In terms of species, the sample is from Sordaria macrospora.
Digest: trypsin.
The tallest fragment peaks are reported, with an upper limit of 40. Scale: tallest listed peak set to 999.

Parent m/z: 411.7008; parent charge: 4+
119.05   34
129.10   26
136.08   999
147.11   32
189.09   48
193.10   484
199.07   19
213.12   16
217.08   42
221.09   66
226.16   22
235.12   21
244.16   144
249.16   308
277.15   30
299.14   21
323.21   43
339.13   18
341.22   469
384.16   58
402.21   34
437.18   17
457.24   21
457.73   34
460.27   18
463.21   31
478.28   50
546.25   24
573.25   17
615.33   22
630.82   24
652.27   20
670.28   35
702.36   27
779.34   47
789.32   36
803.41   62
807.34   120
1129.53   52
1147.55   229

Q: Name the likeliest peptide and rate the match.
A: GYYISEQTSHHPPK, near certain

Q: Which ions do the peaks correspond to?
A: 129.10 [y1-H2O], 136.08 [immonium Y], 147.11 [y1], 189.09 [int. TS], 193.10 [a2], 199.07 [int. SE-H2O], 217.08 [int. SE], 221.09 [b2], 226.16 [y2-H2O], 244.16 [y2], 249.16 [int. YI-CO], 277.15 [int. YI], 323.21 [y3-H2O], 341.22 [y3], 384.16 [b3], 402.21 [y7++], 457.24 [y8-H2O++], 457.73 [y8-NH3++], 460.27 [y4-H2O], 463.21 [int. TSHH], 478.28 [y4], 615.33 [y5], 630.82 [y11++], 702.36 [y6], 803.41 [y7], 1129.53 [y10-H2O], 1147.55 [y10]

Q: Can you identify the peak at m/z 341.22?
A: m/z 341.22: y3, the last 3 residues (PPK), charge 1+.